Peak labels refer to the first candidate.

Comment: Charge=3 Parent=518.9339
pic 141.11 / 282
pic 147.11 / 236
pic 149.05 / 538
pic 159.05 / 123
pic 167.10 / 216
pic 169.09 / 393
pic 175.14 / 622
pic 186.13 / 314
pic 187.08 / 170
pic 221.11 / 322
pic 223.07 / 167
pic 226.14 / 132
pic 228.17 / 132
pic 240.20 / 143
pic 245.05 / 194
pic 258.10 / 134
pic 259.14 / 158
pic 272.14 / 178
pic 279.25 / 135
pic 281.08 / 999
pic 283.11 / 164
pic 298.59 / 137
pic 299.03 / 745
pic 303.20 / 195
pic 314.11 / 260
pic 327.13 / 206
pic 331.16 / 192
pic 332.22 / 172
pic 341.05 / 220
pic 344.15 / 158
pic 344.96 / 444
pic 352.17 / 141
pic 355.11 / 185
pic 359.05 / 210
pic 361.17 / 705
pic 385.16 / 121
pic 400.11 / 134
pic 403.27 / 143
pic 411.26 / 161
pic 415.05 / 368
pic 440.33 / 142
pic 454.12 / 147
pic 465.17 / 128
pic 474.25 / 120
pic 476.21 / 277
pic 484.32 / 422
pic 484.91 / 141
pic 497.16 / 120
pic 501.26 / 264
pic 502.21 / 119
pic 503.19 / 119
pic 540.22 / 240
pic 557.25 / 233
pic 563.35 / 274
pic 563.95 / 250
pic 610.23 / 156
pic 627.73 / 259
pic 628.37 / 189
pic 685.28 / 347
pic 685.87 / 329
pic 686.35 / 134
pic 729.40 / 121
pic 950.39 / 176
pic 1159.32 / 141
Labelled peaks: y_1 +R 175.14, y_2 +R 331.16, y_4 +PE 557.25, y_4²⁺ 279.25, y_5 +E 686.35, y_8²⁺ +PAL 484.32, y_10²⁺ +SA 563.35, y_11²⁺ +E 627.73, b_2 +GK 186.13, b_5²⁺ +DES 259.14, y_4-NH3 540.22, b_2-NH3 169.09, b_3-H2O 283.11, b_7 or y_12²⁺ 685.28
Top hit: GKDESAPALEPERR (confidence 99%)
Calculated mass: 1553.7798 Da | Share of listed intensity explained: 25% | Bonds covered: 9 of 13 | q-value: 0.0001 | Order not fixed by the main ion series: G1-K2, P7-L9, P11-E12

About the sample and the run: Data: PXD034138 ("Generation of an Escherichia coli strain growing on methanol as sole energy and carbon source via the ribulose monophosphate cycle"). Sample species: Escherichia coli. Sample details: material: cells. The enzyme used for digestion was trypsin. Instrument used: Orbitrap Fusion Lumos. Fragment tolerance: 0.5 m/z.